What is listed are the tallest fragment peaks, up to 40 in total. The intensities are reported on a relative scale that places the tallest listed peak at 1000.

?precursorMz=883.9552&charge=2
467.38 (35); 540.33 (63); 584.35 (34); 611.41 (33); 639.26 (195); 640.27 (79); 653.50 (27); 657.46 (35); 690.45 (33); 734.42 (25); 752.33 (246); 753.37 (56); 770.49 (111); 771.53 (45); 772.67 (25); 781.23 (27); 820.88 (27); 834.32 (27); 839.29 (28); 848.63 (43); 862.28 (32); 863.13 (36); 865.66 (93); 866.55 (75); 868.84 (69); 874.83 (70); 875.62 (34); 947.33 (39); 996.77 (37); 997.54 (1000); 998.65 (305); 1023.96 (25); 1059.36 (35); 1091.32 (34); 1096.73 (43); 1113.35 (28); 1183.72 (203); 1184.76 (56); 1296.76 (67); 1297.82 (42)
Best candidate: AGGADVISVPENPLGQSR - 0.90
Modified residues: none; Calculated mass: 1765.8959 Da; Mass error: -0.0 ppm; Matched intensity: 58%; Observed mass: 1765.896 Da; Residues the ladder does not order: G2-V6, P10-E11, P13-R18
Peak labels: 584.35 = b7; 653.50 = b8-H2O; 657.46 = y6; 770.49 = b9; 771.53 = y7; 772.67 = y7 isotope; 848.63 = y17++; 997.54 = y9; 998.65 = y9 isotope; 1096.73 = y10; 1183.72 = y11; 1184.76 = y11 isotope; 1296.76 = y12; 1297.82 = y12 isotope

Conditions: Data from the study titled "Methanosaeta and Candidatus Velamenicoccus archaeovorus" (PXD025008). Experimental condition: run type: fraction series; organism: Methanosaeta and Candidatus Velamenicoccus archaeovorus (enrichment culture); material: cells; medium: methanogenic medium with limonene as carbon source; fraction: gel slice 01. Protease: trypsin. Instrument: LTQ Orbitrap Velos; fragmentation: CID. Fragment tolerance: 0.5 m/z.